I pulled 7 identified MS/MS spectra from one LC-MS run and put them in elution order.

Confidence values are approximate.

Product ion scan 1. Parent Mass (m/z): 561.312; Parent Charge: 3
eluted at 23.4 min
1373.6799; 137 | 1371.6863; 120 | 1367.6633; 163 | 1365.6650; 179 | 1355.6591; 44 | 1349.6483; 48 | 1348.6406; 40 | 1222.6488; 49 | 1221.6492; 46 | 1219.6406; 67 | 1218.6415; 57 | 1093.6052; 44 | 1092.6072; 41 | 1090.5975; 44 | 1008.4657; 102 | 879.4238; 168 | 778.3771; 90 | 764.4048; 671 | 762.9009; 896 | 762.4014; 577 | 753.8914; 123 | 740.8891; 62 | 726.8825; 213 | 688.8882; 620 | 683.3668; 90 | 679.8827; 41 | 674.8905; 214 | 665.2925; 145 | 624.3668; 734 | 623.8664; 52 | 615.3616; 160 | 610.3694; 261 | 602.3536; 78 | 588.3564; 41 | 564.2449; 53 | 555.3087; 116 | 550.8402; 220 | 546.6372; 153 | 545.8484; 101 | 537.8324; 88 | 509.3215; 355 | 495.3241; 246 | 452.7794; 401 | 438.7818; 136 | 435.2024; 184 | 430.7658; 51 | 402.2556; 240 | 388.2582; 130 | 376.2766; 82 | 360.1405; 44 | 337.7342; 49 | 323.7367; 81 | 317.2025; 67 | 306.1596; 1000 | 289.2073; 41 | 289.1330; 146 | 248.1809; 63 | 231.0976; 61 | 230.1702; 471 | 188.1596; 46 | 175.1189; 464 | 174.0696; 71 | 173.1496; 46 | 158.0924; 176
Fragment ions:
y(1): 175.1189
y(2): 306.1596
y(3): 435.2024
y(4): 564.2449
y(5): 665.2925
y(6): 778.3771
y(7): 879.4238
y(8): 1008.4657
y(9)^2+: 683.3668
b(1): 317.2025
b(2)^2+: 337.7342
b(3)^2+: 402.2556
b(4)^2+: 452.7794
b(5)^2+: 509.3215
b(7)^2+: 624.3668
b(8)^2+: 688.8882
y(1)-NH3: 158.0924
y(2)-NH3: 289.1330
b(6)-H2O^2+: 550.8402
b(7)-H2O^2+: 615.3616
b(8)-H2O^2+: 679.8827
a(1): 289.2073
precursor-H2O^3+: 555.3087
int ET: 231.0976
int TEE: 360.1405
int K(+229.16)ET: 588.3564
intact tag: 230.1702
Proposed peptide: (+229.16)-SK(+229.16)ETLTEEMR
Chance of being right: 99%
Elemental formula: C65[13C]8H126N16[15N]2O24S; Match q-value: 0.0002; Residues whose order the peaks leave open: none

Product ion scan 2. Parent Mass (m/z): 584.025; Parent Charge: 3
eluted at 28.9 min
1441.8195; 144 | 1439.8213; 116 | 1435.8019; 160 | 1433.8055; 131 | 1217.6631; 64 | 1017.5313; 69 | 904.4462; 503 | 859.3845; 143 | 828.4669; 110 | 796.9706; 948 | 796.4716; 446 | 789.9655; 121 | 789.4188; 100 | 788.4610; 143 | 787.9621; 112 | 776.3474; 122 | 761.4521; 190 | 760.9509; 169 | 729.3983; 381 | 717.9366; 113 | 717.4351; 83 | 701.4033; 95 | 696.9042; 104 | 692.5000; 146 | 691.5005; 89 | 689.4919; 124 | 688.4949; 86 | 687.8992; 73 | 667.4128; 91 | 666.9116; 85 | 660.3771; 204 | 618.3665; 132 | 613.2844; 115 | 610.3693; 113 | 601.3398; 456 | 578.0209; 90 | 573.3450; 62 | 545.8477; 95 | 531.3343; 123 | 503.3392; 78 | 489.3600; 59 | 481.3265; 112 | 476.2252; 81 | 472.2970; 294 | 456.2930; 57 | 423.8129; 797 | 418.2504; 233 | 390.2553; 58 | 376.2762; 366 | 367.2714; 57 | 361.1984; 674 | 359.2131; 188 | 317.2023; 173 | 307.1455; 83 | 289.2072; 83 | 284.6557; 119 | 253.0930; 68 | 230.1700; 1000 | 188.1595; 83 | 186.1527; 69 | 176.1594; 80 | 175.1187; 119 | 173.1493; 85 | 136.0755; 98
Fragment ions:
y(1): 376.2762
y(2)^2+: 367.2714
y(3)^2+: 423.8129
y(4)^2+: 481.3265
y(5)^2+: 545.8477
y(6)^2+: 610.3693
y(7)^2+: 666.9116
y(8)^2+: 717.4351
b(1): 317.2023
b(2): 418.2504
b(3): 531.3343
b(4): 660.3771
b(5): 789.4188
b(6): 904.4462
b(7): 1017.5313
b(8)^2+: 687.8992
a(1): 289.2072
a(2): 390.2553
a(3): 503.3392
precursor-H2O^3+: 578.0209
intact tag: 230.1700
y(7)^2+ M+1: 667.4128
y(8)^2+ M+1: 717.9366
Proposed peptide: (+229.16)-STIEEDLK(+229.16)K(+229.16)
Chance of being right: 99%
Elemental formula: C69[13C]12H139N14[15N]3O24; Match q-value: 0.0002; Residues whose order the peaks leave open: none

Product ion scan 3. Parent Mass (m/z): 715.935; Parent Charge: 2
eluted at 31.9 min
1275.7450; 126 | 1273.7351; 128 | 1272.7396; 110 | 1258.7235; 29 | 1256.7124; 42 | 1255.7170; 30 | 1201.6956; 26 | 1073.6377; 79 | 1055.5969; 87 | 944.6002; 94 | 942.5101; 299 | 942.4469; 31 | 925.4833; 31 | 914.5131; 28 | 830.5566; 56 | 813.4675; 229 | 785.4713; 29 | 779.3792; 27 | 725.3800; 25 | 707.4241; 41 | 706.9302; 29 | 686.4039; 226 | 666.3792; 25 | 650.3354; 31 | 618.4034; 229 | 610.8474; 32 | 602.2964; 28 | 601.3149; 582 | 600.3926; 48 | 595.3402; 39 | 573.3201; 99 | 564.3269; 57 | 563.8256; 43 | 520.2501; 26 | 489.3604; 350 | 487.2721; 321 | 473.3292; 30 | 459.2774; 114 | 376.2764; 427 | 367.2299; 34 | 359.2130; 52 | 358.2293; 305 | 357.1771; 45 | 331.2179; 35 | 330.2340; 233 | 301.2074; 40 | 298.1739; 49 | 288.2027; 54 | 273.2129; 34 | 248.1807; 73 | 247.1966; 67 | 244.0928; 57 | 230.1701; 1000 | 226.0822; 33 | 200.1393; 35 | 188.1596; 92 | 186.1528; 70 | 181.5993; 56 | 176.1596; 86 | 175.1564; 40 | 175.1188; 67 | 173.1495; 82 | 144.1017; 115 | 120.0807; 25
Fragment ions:
y(1): 376.2764
y(2): 489.3604
y(3): 618.4034
y(5): 830.5566
y(6): 944.6002
y(7): 1073.6377
b(1): 358.2293
b(2): 487.2721
b(3): 601.3149
b(5): 813.4675
b(6): 942.5101
b(7): 1055.5969
y(3)-H2O: 600.3926
b(6)-NH3: 925.4833
a(1): 330.2340
a(2): 459.2774
a(3): 573.3201
a(5): 785.4713
a(6): 914.5131
precursor-H2O^2+: 706.9302
precursor-NH3^2+: 707.4241
int EN-H2O: 226.0822
int EN: 244.0928
int ENI: 357.1771
intact tag: 230.1701
Proposed peptide: (+229.16)-QENIVELK(+229.16)
Chance of being right: 99%
Elemental formula: C58[13C]8H113N13[15N]2O19; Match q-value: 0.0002; Residues whose order the peaks leave open: I4-V5

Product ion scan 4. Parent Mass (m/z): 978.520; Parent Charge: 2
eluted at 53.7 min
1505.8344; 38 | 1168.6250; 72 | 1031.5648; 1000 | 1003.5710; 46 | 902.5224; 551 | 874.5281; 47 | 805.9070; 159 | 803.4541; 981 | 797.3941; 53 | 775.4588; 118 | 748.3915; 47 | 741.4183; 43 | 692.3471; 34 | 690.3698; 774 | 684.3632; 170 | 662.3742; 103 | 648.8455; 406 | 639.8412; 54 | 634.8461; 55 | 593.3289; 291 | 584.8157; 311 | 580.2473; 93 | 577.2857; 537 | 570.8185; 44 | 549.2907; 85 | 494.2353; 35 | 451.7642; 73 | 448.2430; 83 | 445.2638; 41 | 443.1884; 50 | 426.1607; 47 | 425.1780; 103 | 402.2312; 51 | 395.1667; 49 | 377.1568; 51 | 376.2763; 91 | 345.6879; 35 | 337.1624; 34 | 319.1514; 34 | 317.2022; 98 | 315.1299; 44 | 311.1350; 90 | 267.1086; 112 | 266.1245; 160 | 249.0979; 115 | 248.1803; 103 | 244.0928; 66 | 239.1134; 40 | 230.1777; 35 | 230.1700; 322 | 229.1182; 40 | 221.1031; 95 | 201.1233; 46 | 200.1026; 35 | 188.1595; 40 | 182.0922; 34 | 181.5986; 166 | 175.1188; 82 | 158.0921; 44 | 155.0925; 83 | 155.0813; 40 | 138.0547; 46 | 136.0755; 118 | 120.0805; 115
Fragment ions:
b(1): 317.2022
b(2): 448.2430
b(3): 577.2857
b(4): 690.3698
b(5): 803.4541
b(6): 902.5224
b(7): 1031.5648
b(8): 1168.6250
b(8)^2+: 584.8157
b(9)^2+: 648.8455
b(10)^2+: 684.3632
b(11)^2+: 748.3915
b(12)^2+: 805.9070
b(9)-H2O^2+: 639.8412
b(12)-NH3^2+: 797.3941
a(3): 549.2907
a(4): 662.3742
a(5): 775.4588
a(6): 874.5281
a(7): 1003.5710
int QA: 200.1026
int VE-CO: 201.1233
int VE: 229.1182
int EH-CO: 239.1134
int QD: 244.0928
int EH-H2O: 249.0979
int HQ: 266.1245
int EH: 267.1086
int AQD: 315.1299
int HQA: 337.1624
int EHQ-H2O: 377.1568
int EHQ: 395.1667
int QAQD: 443.1884
int VEHQ: 494.2353
intact tag: 230.1700
Proposed peptide: (+229.16)-SMELLVEHQAQDILT
Chance of being right: 99%
Elemental formula: C82[13C]4H143N20[15N]O28S; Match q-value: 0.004; Residues whose order the peaks leave open: I13-T15

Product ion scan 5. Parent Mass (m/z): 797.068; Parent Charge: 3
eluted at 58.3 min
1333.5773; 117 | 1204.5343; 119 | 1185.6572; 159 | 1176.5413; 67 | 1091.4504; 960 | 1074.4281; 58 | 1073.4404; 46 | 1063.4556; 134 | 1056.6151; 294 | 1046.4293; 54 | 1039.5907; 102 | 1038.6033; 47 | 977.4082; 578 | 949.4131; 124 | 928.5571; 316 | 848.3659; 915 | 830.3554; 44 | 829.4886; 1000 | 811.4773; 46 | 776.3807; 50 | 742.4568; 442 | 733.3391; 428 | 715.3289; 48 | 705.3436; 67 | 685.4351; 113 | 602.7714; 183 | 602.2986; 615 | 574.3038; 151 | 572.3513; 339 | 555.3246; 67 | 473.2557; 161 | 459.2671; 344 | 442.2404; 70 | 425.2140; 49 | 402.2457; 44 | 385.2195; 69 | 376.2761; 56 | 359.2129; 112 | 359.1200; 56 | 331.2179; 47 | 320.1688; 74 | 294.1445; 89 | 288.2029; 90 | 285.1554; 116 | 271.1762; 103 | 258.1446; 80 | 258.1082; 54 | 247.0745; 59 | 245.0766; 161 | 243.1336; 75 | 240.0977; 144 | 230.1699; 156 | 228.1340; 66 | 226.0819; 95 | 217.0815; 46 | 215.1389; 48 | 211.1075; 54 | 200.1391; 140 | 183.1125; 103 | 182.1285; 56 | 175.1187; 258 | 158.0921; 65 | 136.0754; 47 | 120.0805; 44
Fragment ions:
y(1): 175.1187
y(2): 288.2029
y(3): 402.2457
y(4): 459.2671
y(5): 572.3513
y(6): 685.4351
y(7): 742.4568
y(8): 829.4886
y(9): 928.5571
y(10): 1056.6151
y(11): 1185.6572
b(1): 359.2129
b(2): 473.2557
b(3): 602.2986
b(4): 733.3391
b(5): 848.3659
b(6): 977.4082
b(7): 1091.4504
b(8): 1204.5343
b(9): 1333.5773
y(1)-NH3: 158.0921
y(2)-NH3: 271.1762
y(3)-NH3: 385.2195
y(4)-NH3: 442.2404
y(5)-NH3: 555.3246
y(8)-H2O: 811.4773
y(10)-H2O: 1038.6033
y(10)-NH3: 1039.5907
b(4)-H2O: 715.3289
b(5)-H2O: 830.3554
b(7)-H2O: 1073.4404
b(7)-NH3: 1074.4281
a(1): 331.2179
a(3): 574.3038
a(4): 705.3436
a(6): 949.4131
a(7): 1063.4556
a(8): 1176.5413
int NL-CO: 200.1391
int LE-CO: 215.1389
int DE-CO: 217.0815
int NL: 228.1340
int EQ-H2O: 240.0977
int LE: 243.1336
int DE: 245.0766
int MD: 247.0745
int EQ: 258.1082
int SGI: 258.1446
int IGN: 285.1554
int DEN: 359.1200
intact tag: 230.1699
Proposed peptide: (+229.16)-ENEMDENLEQVSGIIGNLR
Chance of being right: 99%
Elemental formula: C96[13C]4H166N27[15N]O37S; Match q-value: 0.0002; Residues whose order the peaks leave open: none

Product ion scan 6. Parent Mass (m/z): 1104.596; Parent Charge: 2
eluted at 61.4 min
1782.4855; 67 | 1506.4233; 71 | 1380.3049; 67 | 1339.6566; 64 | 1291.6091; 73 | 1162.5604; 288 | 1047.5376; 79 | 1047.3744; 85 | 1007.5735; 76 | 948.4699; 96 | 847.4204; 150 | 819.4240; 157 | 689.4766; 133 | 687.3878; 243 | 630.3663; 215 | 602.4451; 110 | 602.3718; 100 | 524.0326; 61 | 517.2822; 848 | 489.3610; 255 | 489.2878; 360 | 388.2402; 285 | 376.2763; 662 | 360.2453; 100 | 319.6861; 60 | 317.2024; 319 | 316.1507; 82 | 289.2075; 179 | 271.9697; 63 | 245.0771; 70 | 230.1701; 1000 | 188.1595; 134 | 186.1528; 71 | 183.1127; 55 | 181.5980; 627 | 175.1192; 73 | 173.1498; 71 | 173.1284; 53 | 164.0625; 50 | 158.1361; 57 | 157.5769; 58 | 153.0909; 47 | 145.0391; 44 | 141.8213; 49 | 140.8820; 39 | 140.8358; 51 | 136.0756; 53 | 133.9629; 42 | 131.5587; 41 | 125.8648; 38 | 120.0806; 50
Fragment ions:
y(1): 376.2763
y(2): 489.3610
y(3): 602.4451
y(4): 689.4766
b(1): 317.2024
b(2): 388.2402
b(3): 517.2822
b(4): 630.3663
b(5): 687.3878
b(6): 847.4204
b(7): 948.4699
b(8): 1047.5376
b(9): 1162.5604
b(10): 1291.6091
a(1): 289.2075
a(2): 360.2453
a(3): 489.2878
a(4): 602.3718
a(6): 819.4240
int DE: 245.0771
int TVD: 316.1507
intact tag: 230.1701
Proposed peptide: (+229.16)-SAELGC(+57.02)TVDEVESLIK(+229.16)
Chance of being right: 99%
Elemental formula: C89[13C]8H164N20[15N]2O33S; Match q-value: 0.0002; Residues whose order the peaks leave open: V11-E12

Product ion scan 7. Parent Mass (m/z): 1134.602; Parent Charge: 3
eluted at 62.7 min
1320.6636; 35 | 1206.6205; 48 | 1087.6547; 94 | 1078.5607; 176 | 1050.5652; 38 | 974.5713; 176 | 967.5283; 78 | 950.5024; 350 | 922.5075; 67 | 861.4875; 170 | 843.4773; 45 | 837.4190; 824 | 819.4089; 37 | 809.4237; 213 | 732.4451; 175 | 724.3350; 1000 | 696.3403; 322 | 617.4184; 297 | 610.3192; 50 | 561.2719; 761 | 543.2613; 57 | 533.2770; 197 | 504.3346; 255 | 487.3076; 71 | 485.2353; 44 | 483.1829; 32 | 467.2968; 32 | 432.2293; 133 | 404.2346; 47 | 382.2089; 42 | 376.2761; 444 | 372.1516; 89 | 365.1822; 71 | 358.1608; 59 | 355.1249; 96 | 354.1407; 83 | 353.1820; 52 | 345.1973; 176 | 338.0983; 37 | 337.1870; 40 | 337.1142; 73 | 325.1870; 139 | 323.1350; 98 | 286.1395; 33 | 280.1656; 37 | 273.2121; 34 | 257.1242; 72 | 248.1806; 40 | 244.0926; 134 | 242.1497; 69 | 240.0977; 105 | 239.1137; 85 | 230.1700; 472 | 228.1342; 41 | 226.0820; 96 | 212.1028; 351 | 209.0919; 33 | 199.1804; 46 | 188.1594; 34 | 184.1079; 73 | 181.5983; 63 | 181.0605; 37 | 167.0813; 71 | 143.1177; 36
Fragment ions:
y(1): 376.2761
y(2): 504.3346
y(3): 617.4184
y(4): 732.4451
y(5): 861.4875
y(6): 974.5713
y(7): 1087.6547
b(1): 345.1973
b(2): 432.2293
b(3): 561.2719
b(4): 724.3350
b(5): 837.4190
b(6): 950.5024
b(7): 1078.5607
b(8): 1206.6205
b(9): 1320.6636
y(2)-NH3: 487.3076
y(5)-H2O: 843.4773
b(3)-H2O: 543.2613
b(5)-H2O: 819.4089
a(2): 404.2346
a(3): 533.2770
a(4): 696.3403
a(5): 809.4237
a(6): 922.5075
a(7): 1050.5652
int PN-CO: 184.1079
int PN: 212.1028
int NE-H2O: 226.0820
int NL: 228.1342
int LQ: 242.1497
int NE: 244.0926
int QQ: 257.1242
int GLD: 286.1395
int PNL: 325.1870
int QNE-H2O: 354.1407
int LED: 358.1608
int QNE: 372.1516
int PNLG: 382.2089
int LDQQ: 485.2353
int PNLGLD: 610.3192
intact tag: 230.1700
Proposed peptide: (+229.16)-DSEYLLQQNEPNLGLDQQLLEDLQK(+229.16)
Chance of being right: 99%
Elemental formula: C143[13C]8H243N35[15N]2O51; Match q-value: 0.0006; Residues whose order the peaks leave open: E10-Q18

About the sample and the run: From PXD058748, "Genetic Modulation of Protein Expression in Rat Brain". Sample from Rattus norvegicus. Sample conditions: material: whole brain. Proteolysis was carried out with trypsin. MS2 spectra: HCD, acquired on Orbitrap Fusion.